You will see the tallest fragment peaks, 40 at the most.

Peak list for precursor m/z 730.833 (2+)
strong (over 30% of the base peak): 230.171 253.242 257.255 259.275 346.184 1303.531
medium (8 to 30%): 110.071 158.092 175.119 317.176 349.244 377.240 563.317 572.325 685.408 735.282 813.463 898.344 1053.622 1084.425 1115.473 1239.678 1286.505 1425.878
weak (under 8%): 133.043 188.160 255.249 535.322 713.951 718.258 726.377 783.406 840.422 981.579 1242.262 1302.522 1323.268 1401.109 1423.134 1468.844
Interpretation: (+229.16)-FWYGGC(+57.02)DGNR
Probability correct: 99%
PTMs: a TMT 6/10/11-plex tag on the N-terminus and carbamidomethylation on C6
Formula: C62[13C]4H90N17[15N]O18S
Theoretical neutral mass: 1459.6506 Da
Explained intensity: 36%
Backbone bonds with an ion: 7 of 9
Observed mass: 1459.651 Da
Residues the ladder does not order: C6-D7, G8-N9
Fragment assignments:
175.12 y1
346.18 y3
735.28 y7
898.34 y8
1084.43 y9
377.24 b1
563.32 b2
726.38 b3
783.41 b4
840.42 b5
1115.47 b7
158.09 y1-NH3
718.26 y7-NH3
349.24 a1
535.32 a2
133.04 C(cam) immonium
230.17 whole tag

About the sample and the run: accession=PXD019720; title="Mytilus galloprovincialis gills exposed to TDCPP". The material is from Mytilus galloprovincialis. The sample: run type: fraction series; material: gills; mixed conditions: control, solvent control (acetone) and TDCPP 10 µg/L at 7 and 28 days; extract: high pH reversed-phase peptide fraction; fraction: fraction 6. Protease for the digest: trypsin. The experiment used LTQ Orbitrap Elite as its mass spectrometer.